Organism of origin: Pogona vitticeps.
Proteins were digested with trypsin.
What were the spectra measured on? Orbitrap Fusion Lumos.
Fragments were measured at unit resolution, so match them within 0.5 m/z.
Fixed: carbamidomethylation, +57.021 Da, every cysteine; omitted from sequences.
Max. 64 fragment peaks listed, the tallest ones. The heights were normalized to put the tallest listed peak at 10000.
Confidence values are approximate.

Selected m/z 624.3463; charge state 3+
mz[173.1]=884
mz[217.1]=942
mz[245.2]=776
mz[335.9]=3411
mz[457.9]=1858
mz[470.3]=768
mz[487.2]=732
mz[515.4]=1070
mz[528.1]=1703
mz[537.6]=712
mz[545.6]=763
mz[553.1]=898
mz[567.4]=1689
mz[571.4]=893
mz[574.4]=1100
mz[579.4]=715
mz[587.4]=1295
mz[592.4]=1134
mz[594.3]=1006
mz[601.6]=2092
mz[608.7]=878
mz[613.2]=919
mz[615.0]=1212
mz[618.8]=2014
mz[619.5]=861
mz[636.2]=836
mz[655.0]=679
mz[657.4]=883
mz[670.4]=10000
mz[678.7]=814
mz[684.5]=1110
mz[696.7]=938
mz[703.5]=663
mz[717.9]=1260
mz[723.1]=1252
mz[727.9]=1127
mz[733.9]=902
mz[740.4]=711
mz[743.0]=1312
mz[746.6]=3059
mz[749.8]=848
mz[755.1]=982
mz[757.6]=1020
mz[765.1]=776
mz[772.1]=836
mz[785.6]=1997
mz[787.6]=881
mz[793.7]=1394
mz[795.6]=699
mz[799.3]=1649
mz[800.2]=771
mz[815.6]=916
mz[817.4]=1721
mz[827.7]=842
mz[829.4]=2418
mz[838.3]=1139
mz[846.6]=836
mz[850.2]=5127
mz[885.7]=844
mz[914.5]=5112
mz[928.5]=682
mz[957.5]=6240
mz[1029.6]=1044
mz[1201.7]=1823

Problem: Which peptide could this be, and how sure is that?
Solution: TATLNRTAKPFPGVQNR (confidence 0.99)

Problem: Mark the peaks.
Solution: b2 at 173.1, y6^2 at 335.9, y8^2 or y12^3 at 457.9, b9-H2O^2 at 470.3, b10^2 at 528.1, b11-H2O^2 at 592.4, b11^2 at 601.6, b6 at 657.4, y6 at 670.4, b13^2 at 678.7, b14^2 at 727.9, y13-H2O^2 at 733.9, b7-H2O at 740.4, y13^2 at 743.0, y7 at 817.4, b8 at 829.4, y15^2 at 850.2, y16^2 at 885.7, y8 at 914.5, b9 at 957.5, b11 at 1201.7

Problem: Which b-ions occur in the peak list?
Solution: b2, b6, b8, b9, b10, b11, b13 and b14.

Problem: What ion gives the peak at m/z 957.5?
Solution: That's b9 at m/z 957.5, in other words the first 9 residues (TATLNRTAK), charge 1+.